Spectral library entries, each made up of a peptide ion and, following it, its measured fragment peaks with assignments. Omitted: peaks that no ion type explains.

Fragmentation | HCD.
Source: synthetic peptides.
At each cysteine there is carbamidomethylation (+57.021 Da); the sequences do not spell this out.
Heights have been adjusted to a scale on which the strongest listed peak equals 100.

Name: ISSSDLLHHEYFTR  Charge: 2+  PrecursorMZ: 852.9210
	989.4586 / 100 y7+
	843.9165 / 76 parent-H2O++
	796.3791 / 56 y13++
	752.8625 / 44 y12++
	1102.5402 / 37 y8+
	715.3416 / 35 y5+
	608.3176 / 32 y9++
	586.2977 / 31 y4+
	603.2991 / 26 b6+
	490.2144 / 24 b5+
	495.2335 / 18 y7++
	709.3460 / 18 y11++
	716.3757 / 16 b7+
	1119.5409 / 15 b10+
	585.2880 / 15 b6-H2O+
	472.2019 / 13 b5-H2O+
	1215.6343 / 12 y9+
	175.1189 / 12 y1+
	665.8356 / 11 y10++
	423.2337 / 10 y3+
	1282.6002 / 9 b11+
	551.7756 / 8 y8++
	1330.6439 / 7 y10+
	575.3055 / 7 a6+
	743.8612 / 6 y12-H2O++
	276.1667 / 6 y2+
	377.1305 / 6 int SSSD
	787.3753 / 5 y13-H2O++
	429.2341 / 5 int SDLL
	270.1447 / 5 b3-H2O+
	201.1236 / 4 b2+
	1417.6821 / 4 y11+
	688.3875 / 4 a7+
	173.1283 / 4 a2+
	1512.7119 / 4 b13-H2O+
	462.2187 / 4 a5+
	698.3740 / 4 b7-H2O+
	1591.7520 / 3 y13+
	1530.7316 / 3 b13+
	403.1847 / 2 int SSDL
	251.1515 / 2 int LH
	357.1770 / 2 b4-H2O+
	183.1131 / 2 b2-H2O+
	1091.5521 / 2 a10+
	697.3345 / 2 y5-H2O+
	375.1848 / 2 b4+
	700.3348 / 2 y11-H2O++
Confidence: confident

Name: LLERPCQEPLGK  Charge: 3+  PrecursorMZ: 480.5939
	607.3031 / 100 y10++
	663.8447 / 71 y11++
	199.1804 / 31 a2+
	129.1024 / 17 y1-H2O+
	186.1237 / 10 y2-H2O+
	598.2971 / 10 y10-H2O++
	227.1755 / 9 b2+
	414.2726 / 9 y4+
	542.7812 / 8 y9++
	204.1342 / 8 y2+
	147.1125 / 6 y1+
	474.9181 / 5 parent-NH3+++
	655.3358 / 5 y11-NH3++
	130.0864 / 4 y1-NH3+
	474.5923 / 4 parent-H2O+++
	133.0431 / 3 imm C(cam)
	928.4485 / 2 y8+
Confidence: confident

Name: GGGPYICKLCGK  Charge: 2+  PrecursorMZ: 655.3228
	765.3741 / 100 y6+
	364.1646 / 98 y3+
	878.4585 / 64 y7+
	233.1283 / 56 int PY-CO
	477.2487 / 56 y4+
	204.1343 / 45 y2+
	129.1023 / 45 y1-H2O+
	404.1924 / 45 a5+
	261.1231 / 36 int PY
	289.1325 / 35 int CK
	402.2166 / 34 int ICK
	155.0815 / 34 int GP
	1041.5212 / 34 y8+
	605.3445 / 33 y5+
	432.1876 / 25 b5+
	569.7919 / 25 y9++
	318.1445 / 25 int GPY
	274.1220 / 24 int IC
	269.1245 / 21 b4+
	127.0866 / 20 int GP-CO
	147.1128 / 20 y1+
	136.0757 / 19 imm Y
	517.2777 / 19 a6+
	562.2460 / 16 int CKLC
	515.3003 / 14 int ICKL
	598.2979 / 13 y10++
	130.0864 / 13 y1-NH3+
	748.3505 / 10 y6-NH3+
	186.1233 / 10 y2-H2O+
	133.0431 / 9 imm C(cam)
	346.1557 / 9 y3-H2O+
	115.0503 / 8 b2+
	414.1733 / 8 b5-H2O+
	212.1031 / 8 int GGP
	172.0719 / 8 b3+
	946.4749 / 7 b9+
	521.2646 / 7 y8++
	374.2100 / 7 int PYI
	545.2706 / 6 b6+
	437.1840 / 6 int YIC
	218.0586 / 6 int CG
	347.1365 / 5 y3-NH3+
	439.7332 / 5 y7++
	928.4690 / 5 b9-H2O+
	241.1277 / 5 a4+
	459.2389 / 4 y4-H2O+
	1138.5647 / 4 y9+
	375.1671 / 4 int GGPY
	246.1280 / 4 int IC-CO
	331.1449 / 4 int LCG
	775.4146 / 4 int PYICKL
	565.2782 / 4 int YICK
	187.1080 / 4 y2-NH3+
	431.2306 / 3 int GPYI
Confidence: confident

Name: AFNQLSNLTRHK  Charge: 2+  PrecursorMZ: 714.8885
	855.4799 / 100 y7+
	706.3752 / 57 parent-NH3++
	968.5643 / 52 y8+
	243.1086 / 36 int NQ
	191.1176 / 35 a2+
	605.8353 / 29 y10++
	705.8835 / 28 parent-H2O++
	129.1022 / 26 y1-H2O+
	219.1129 / 24 b2+
	768.4470 / 23 y6+
	541.3218 / 22 y4+
	147.1129 / 18 y1+
	333.1537 / 18 b3+
	461.2142 / 17 b4+
	120.0808 / 17 imm F
	597.3243 / 16 y10-NH3++
	1096.6113 / 16 y9+
	1145.6027 / 15 b10+
	284.1713 / 14 y2+
	1210.6570 / 14 y10+
	838.4510 / 12 y7-NH3+
	654.4127 / 10 y5+
	1079.5963 / 10 y9-NH3+
	110.0716 / 10 imm H
	574.2977 / 10 b5+
	440.2725 / 10 y3+
	951.5336 / 9 y8-NH3+
	679.8696 / 9 y11++ 13C
	679.3669 / 9 y11++
	266.1591 / 9 y2-H2O+
	228.1334 / 8 int NL
	130.0857 / 8 y1-NH3+
	837.4677 / 7 y7-H2O+
	642.3293 / 7 b11++ 13C
	540.3058 / 7 y9-NH3++
	670.8538 / 7 y11-NH3++
	200.1386 / 7 int NL-CO
	444.1868 / 6 b4-NH3+
	548.8170 / 6 y9++
	356.1921 / 6 int NQL
	1282.6511 / 6 b11+
	596.8306 / 6 y10-H2O++
	758.3531 / 5 b7-NH3+
	557.2704 / 5 b5-NH3+
	633.3165 / 5 b11-NH3++
	262.1184 / 5 int FN
	641.8307 / 5 b11++
Confidence: confident

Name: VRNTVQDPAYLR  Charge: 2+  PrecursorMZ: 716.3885
	619.3558 / 100 y5+
	813.4210 / 81 b7+
	175.1189 / 10 y1+
	239.1502 / 6 b2-NH3+
	707.8802 / 5 parent-NH3++
	981.5115 / 4 b9+
	1176.5978 / 4 y10+
	602.3304 / 4 y5-NH3+
	862.4401 / 4 y7+
	136.0757 / 3 imm Y
	1144.5762 / 3 b10+
	707.3829 / 3 parent-H2O++
	1257.6504 / 2 b11+
	256.1756 / 2 b2+
	961.5103 / 2 y8+
	734.3809 / 2 y6+
	332.1584 / 2 int PAY
	271.1763 / 2 y2-NH3+
	1062.5571 / 2 y9+
	454.2414 / 2 b4-NH3+
	434.2387 / 2 y3-NH3+
	658.8384 / 2 y11-NH3++ 13C
	370.2196 / 1 b3+
	658.3389 / 1 y11-NH3++
	796.3987 / 1 b7-NH3+
	553.3093 / 1 b5-NH3+
	288.2013 / 1 y2+
	491.2574 / 1 b9++
	795.4122 / 1 b7-H2O+
	451.2664 / 1 y3+
Confidence: confident

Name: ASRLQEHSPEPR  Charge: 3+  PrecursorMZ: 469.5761
	463.5728 / 100 parent-H2O+++
	498.2671 / 44 y4+
	455.2306 / 39 b8++
	411.7145 / 27 b7++
	585.2990 / 21 y5+
	685.3629 / 12 b6+
	272.1715 / 11 y2+
	568.2786 / 9 b10++
	249.6371 / 5 y4++
	446.2253 / 5 b8-H2O++
	110.0714 / 5 imm H
	361.6821 / 4 y6++
	559.2708 / 3 b10-H2O++
	556.3226 / 3 b5+
	822.4205 / 3 b7+
	293.1537 / 3 y5++
	352.6774 / 2 y6-H2O++
	722.3549 / 2 y6+
	909.4524 / 2 b8+
	657.3663 / 1 a6+
	668.3451 / 1 y11++
	225.0983 / 1 int HS
	401.2161 / 1 y3+
	175.1190 / 1 y1+
	659.8263 / 1 y11-NH3++
	403.2039 / 1 b7-NH3++
	616.8173 / 1 y10-NH3++ 13C
	616.3115 / 1 y10-NH3++
	255.1443 / 1 y2-NH3+
Confidence: confident